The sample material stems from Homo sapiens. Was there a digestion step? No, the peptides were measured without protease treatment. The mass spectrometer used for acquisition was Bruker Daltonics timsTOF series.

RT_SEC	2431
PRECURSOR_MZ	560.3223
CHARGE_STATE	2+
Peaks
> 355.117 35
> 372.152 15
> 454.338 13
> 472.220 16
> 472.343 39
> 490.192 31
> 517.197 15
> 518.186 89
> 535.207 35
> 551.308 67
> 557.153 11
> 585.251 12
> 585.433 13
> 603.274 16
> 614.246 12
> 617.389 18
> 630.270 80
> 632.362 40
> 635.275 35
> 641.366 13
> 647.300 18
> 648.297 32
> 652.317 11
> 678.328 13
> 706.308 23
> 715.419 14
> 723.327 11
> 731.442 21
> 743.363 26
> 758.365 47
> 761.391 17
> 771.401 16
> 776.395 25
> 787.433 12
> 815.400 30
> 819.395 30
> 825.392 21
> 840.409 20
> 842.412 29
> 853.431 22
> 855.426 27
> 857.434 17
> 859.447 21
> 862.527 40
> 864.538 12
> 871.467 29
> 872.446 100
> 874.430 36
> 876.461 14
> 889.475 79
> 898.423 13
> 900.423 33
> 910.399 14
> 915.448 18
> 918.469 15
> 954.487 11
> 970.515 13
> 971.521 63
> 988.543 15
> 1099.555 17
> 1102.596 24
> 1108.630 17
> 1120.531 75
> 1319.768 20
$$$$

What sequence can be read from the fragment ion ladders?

At charge 2+, a precursor m/z of 560.3223 gives a neutral mass of 1118.630 Da.

For the y series, read from the C-terminus and start from water plus a proton (19.018):
y? 472.343: +453.325 = unidentified residues
y? 585.433: +113.090 = L/I
y? 862.527: +277.094 = a mass that would fit N + Y
From the end of the y ladder to the whole peptide (MH+): 257.11 = a mass that would fit A + W, or E + Q

b ladder, read from the N-terminal end, beginning with a proton (1.007):
b? 372.152: +371.145 = unidentified residues
b? 535.207: +163.055 = Y
b? 648.297: +113.090 = L/I
b? 776.395: +128.098 = K
b? 889.475: +113.080 = L/I
b? 988.543: +99.068 = V
Whole peptide (MH+, less water) minus the last b ion: 113.08 = L/I

Given the precursor mass, the b ion at 372.152 and the y ion at 862.527 break bonds that are 114.03 apart: N

Partial sequence: <257.11>NYLKLVL. Mass does not tell L from I, so L stands for either.

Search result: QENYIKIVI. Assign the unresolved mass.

- QE: calculated 257.101, observed 257.11
Its calculated mass is 1118.634 Da, and the precursor gives 1118.630.

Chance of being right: 0.99
Peak labels: b3-NH3 at 355.117, b3 at 372.152, y4-H2O at 454.338, y4 at 472.343, b4-H2O at 517.197, b4-NH3 at 518.186, b4 at 535.207, p-H2O++ at 551.308, y5 at 585.433, b5-H2O at 630.270, b5 at 648.297, b6-H2O at 758.365, b6 at 776.395, y7 at 862.527, b7-H2O at 871.467, b7-NH3 at 872.446, b7 at 889.475, b8-H2O at 970.515, b8-NH3 at 971.521, b8 at 988.543